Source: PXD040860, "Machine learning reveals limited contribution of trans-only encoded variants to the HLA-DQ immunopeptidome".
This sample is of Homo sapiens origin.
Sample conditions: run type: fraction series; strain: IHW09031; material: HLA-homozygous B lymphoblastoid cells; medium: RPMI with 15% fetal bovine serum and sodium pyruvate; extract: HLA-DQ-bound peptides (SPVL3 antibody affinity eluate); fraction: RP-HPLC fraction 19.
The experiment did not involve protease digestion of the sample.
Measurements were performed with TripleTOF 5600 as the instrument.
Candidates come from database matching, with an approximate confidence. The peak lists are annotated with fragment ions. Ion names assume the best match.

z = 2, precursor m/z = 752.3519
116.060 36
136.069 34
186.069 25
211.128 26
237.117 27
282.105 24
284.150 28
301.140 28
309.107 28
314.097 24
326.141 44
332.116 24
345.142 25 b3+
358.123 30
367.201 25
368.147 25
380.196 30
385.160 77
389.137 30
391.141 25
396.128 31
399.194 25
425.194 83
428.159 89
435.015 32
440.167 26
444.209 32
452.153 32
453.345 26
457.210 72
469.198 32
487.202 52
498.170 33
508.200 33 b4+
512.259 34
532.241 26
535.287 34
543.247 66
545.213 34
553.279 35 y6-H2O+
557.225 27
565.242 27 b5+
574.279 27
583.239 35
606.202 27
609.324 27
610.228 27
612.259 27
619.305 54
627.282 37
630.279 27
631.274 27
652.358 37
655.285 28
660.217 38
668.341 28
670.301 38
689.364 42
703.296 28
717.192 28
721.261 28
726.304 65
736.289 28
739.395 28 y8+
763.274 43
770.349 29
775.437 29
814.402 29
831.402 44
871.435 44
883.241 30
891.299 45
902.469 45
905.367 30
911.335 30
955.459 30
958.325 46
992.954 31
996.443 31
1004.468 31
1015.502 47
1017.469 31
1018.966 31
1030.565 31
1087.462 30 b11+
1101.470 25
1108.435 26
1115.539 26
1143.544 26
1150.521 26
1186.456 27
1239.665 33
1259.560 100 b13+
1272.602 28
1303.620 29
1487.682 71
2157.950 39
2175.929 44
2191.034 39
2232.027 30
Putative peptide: QDTYGAEPAGPDGIL (80%); else TTGGGWQDQVGGLMP (5%)
More than one peptide fits the precursor and some of the fragments.